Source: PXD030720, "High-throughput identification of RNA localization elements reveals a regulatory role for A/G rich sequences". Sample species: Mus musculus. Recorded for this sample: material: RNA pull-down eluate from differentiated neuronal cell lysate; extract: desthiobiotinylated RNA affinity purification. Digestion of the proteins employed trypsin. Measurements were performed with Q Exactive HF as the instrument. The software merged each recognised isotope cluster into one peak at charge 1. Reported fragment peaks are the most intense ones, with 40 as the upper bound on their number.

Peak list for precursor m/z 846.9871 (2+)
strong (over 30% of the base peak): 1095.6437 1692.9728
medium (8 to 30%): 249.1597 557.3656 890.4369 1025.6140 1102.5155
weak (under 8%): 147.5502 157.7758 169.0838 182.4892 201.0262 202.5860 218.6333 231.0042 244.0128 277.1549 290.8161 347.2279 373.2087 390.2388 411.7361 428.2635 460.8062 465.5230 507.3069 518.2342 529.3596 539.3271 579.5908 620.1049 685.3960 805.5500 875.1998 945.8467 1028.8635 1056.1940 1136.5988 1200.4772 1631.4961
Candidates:
1. GLNGQKPLGAAEPITVK, tentative
Measured neutral mass: 1691.960 Da
Annotation:
- 1692.9728: p
- 1095.6437: y11
- 557.3656: y5
- 539.3271: y11-H2O 2+
- 347.2279: y3
- 1136.5988: b12